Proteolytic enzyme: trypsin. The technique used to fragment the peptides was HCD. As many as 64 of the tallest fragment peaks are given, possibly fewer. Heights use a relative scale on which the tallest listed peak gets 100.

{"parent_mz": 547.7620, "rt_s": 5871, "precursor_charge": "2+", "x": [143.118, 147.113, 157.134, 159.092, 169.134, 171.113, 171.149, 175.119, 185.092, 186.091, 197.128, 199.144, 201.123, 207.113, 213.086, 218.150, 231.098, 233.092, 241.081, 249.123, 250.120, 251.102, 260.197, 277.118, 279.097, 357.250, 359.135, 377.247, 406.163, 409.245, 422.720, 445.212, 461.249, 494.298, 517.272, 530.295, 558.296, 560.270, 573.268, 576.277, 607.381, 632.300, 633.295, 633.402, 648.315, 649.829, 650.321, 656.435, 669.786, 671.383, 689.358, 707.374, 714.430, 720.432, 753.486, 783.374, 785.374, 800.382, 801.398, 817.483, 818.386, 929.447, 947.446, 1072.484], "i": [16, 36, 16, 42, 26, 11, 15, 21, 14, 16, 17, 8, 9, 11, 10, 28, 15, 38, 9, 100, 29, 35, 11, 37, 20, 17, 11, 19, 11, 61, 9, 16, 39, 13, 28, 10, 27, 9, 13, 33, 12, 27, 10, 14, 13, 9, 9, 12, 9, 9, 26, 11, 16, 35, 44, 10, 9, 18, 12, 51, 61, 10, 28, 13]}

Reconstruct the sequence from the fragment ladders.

From precursor m/z 547.7620 and charge 2+, the neutral mass comes to 1093.509 Da.

The y ions, taken from the C-terminus, build up from water plus a proton (19.018):
y1 147.113: +128.095 = K
y2 218.150: +71.037 = A
y4 461.249: +243.099 = possibly D + Q, or E + N, or G + W (order not shown)
y5 576.277: +115.028 = D
y6 689.358: +113.081 = L/I
y8 947.446: +258.088 = tentatively E + E
Remainder from the last y ion to MH+: 147.07 = F

From the N-terminus, the b series, with one proton (1.007) as its origin:
b2 277.118: +276.111 = possibly E + F (order not shown)
b3 406.163: +129.045 = E

The complement of y 947.446 lies 129.04 from b 277.118: E

Combined: FEELD[gap 243.099]AK. These steps give only the mass of each gap. L = Leu or Ile.

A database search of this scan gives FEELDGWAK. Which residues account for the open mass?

GW accounts for the 243.099 gap (calc. 243.101).
The peptide's calculated mass is 1093.508 Da.

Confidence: confident
Assigned peaks: 249.123 a(2)+ | 159.092 immonium W | 461.249 y(4)+ | 277.118 b(2)+ | 147.113 y(1)+ | 576.277 y(5)+ | 947.446 y(8)+ | 218.150 y(2)+ | 689.358 y(6)+ | 359.135 int DGW | 406.163 b(3)+ | 201.123 y(2)-NH3+